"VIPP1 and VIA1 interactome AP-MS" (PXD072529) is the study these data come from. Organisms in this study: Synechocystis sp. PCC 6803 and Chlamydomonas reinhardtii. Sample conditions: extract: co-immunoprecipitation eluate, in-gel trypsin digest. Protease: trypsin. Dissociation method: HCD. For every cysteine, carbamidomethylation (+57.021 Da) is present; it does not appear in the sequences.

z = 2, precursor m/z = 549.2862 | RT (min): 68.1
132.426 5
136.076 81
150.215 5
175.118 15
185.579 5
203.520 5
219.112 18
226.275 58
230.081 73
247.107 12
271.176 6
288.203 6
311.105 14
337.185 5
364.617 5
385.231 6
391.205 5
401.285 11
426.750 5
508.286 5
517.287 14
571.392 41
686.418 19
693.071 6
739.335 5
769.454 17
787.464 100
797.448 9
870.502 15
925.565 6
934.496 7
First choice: YM[+15.9949]TDGLLLR
Conf.: 99%
Alternative assignments: -
Modified residues: oxidation on M2; Theoretical neutral mass: 1096.5587 Da; Mass error: -0.8 ppm; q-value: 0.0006; Protein match: RNA helicase (CHLRE_07g329150v5, A0A2K3DJQ8); Observed mass: 1096.558 Da; Order not shown by the fragments: G5-L6
Peak annotations: 175.118 (y1), 288.203 (y2), 401.285 (y3), 571.392 (y5), 686.418 (y6), 787.464 (y7), 934.496 (y8), 311.105 (b2), 271.176 (y2-NH3), 769.454 (y7-H2O), 385.231 (y7-H2O++), 870.502 (y8-CH4SO), 247.107 (b2-CH4SO), 517.287 (precursor-CH4SO++), 136.076 (imm Y)